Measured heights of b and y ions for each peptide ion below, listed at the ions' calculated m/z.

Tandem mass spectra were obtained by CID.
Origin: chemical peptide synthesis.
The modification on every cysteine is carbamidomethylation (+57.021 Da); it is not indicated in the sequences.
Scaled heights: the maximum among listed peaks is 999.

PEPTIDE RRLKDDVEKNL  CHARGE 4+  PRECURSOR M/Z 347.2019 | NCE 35
132.102 : 81 = y1
157.108 : 5 = b2(2+)
185.468 : 4 = b4(3+)
213.650 : 3 = b3(2+)
223.810 : 18 = b5(3+)
246.145 : 31 = y2
252.145 : 6 = y4(2+)
262.152 : 715 = b6(3+)
277.698 : 58 = b4(2+)
295.175 : 351 = b7(3+)
301.679 : 167 = y5(2+)
320.838 : 7 = y8(3+)
338.189 : 359 = b8(3+)
359.193 : 1 = y6(2+)
374.240 : 206 = y3
380.888 : 115 = b9(3+)
392.725 : 927 = b6(2+)
418.902 : 999 = b10(3+)
426.294 : 8 = b3
442.259 : 161 = b7(2+)
480.753 : 2 = y8(2+)
503.282 : 334 = y4
506.780 : 130 = b8(2+)
537.295 : 7 = y9(2+)
554.389 : 2 = b4
570.828 : 185 = b9(2+)
602.351 : 79 = y5
669.415 : 2 = b5
717.378 : 3 = y6
784.442 : 2 = b6
960.500 : 1 = y8

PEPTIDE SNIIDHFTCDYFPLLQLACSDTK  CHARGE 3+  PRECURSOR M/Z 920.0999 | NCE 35
305.629 : 4 = y5(2+)
340.672 : 8 = b6(2+)
341.147 : 3 = y6(2+)
363.187 : 84 = y3
414.206 : 5 = b7(2+)
428.250 : 16 = b4
450.219 : 178 = y4
461.719 : 10 = y8(2+)
464.730 : 59 = b8(2+)
518.261 : 34 = y9(2+)
543.277 : 13 = b5
544.745 : 14 = b9(2+)
602.259 : 23 = b10(2+)
610.250 : 603 = y5
680.336 : 26 = b6
681.287 : 759 = y6
683.790 : 162 = b11(2+)
696.863 : 116 = y12(2+)
794.371 : 405 = y7
805.851 : 92 = b13(2+)
827.405 : 54 = b7
835.908 : 88 = y14(2+)
928.452 : 53 = b8
966.448 : 65 = y16(2+)
1035.514 : 270 = y9
1039.982 : 999 = y17(2+)
1088.483 : 46 = b9
1108.511 : 28 = y18(2+)
1148.598 : 78 = y10
1203.510 : 86 = b10
1222.567 : 36 = y20(2+)
1245.651 : 839 = y11
1279.109 : 25 = y21(2+)
1366.573 : 180 = b11
1392.719 : 49 = y12
1513.642 : 478 = b12
1555.782 : 10 = y13
1610.694 : 1 = b13
1670.809 : 1 = y14
1723.778 : 10 = b14
1836.863 : 13 = b15

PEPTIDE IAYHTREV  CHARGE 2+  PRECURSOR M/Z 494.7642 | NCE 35
185.128 : 78 = b2
243.129 : 1 = b4(2+)
247.129 : 6 = y2
321.172 : 283 = y5(2+)
348.192 : 30 = b3
371.703 : 60 = b6(2+)
402.704 : 999 = y6(2+)
403.230 : 999 = y3
436.225 : 271 = b7(2+)
438.222 : 460 = y7(2+)
504.278 : 402 = y4
586.298 : 31 = b5
641.337 : 411 = y5
742.399 : 35 = b6
804.400 : 262 = y6
871.442 : 7 = b7
875.437 : 57 = y7

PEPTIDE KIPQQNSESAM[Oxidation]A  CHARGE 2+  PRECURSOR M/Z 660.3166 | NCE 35
237.090 : 80 = y2
242.186 : 50 = b2
308.127 : 10 = y3
355.203 : 25 = b6(2+)
395.159 : 37 = y4
463.241 : 4 = b8(2+)
524.202 : 39 = y5
542.275 : 66 = b10(2+)
595.356 : 53 = b5
611.234 : 204 = y6
615.793 : 999 = b11(2+)
709.399 : 8 = b6
725.277 : 14 = y7
796.431 : 32 = b7
853.336 : 29 = y8
925.474 : 126 = b8
981.394 : 26 = y9
1012.506 : 86 = b9
1078.447 : 282 = y10
1083.543 : 120 = b10
1191.531 : 7 = y11

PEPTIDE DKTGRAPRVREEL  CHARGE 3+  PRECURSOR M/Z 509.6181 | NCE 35
173.092 : 1 = b3(2+)
244.129 : 69 = b2
261.145 : 3 = y2
315.172 : 20 = b6(2+)
323.182 : 2 = y5(2+)
345.177 : 28 = b3
363.698 : 9 = b7(2+)
401.233 : 20 = y6(2+)
402.198 : 14 = b4
441.749 : 152 = b8(2+)
449.759 : 116 = y7(2+)
485.277 : 182 = y8(2+)
491.283 : 77 = b9(2+)
546.288 : 37 = y4
558.299 : 52 = b5
563.328 : 32 = y9(2+)
569.334 : 103 = b10(2+)
591.839 : 105 = y10(2+)
629.337 : 45 = b6
633.855 : 999 = b11(2+)
642.363 : 390 = y11(2+)
645.357 : 123 = y5
726.389 : 2 = b7
801.458 : 1 = y6
882.490 : 19 = b8
969.548 : 3 = y8
981.559 : 1 = b9
1137.660 : 1 = b10